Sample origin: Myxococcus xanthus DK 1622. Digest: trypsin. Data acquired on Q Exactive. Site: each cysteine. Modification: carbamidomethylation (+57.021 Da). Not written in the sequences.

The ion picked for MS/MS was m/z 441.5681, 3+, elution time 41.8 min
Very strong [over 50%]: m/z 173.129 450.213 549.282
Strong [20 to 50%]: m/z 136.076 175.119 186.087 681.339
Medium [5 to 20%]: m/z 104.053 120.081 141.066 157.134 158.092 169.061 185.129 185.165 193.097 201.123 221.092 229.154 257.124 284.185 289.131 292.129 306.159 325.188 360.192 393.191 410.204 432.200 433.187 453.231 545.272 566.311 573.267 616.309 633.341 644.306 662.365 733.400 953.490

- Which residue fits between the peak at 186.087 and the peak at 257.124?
  A residue mass of 71.037, that of alanine (A), matches the observed gap of 71.037.

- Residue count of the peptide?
  13 residues long.

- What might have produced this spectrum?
  ANALGYALVGSMR
ID confidence: 99%

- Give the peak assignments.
  - 104.053: immonium M
- 136.076: immonium Y
- 157.134: int. AL-CO
- 158.092: a2
- 169.061: b2-NH3
- 175.119: y1
- 185.129: int. AL
- 186.087: b2
- 193.097: int. GY-CO
- 221.092: int. GY
- 257.124: b3
- 289.131: y2-NH3
- 292.129: int. GYA
- 306.159: y2
- 393.191: y3
- 410.204: b5-NH3
- 432.200: y4-H2O
- 433.187: y4-NH3
- 450.213: y4
- 549.282: y5
- 573.267: b6-NH3
- 644.306: b7-NH3
- 662.365: y6
- 733.400: y7
- 953.490: y9

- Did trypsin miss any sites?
  No.

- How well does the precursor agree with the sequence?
  Calculated m/z 441.5677 implies an error of +0.9 ppm.

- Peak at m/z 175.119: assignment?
  The ion y1 gives the peak at m/z 175.119; it corresponds to the last residue (R), charge 1+.

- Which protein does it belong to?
  MotA/TolQ/ExbB proton channel family protein (MXAN_6483, Q1CYB8), residues 210 to 222.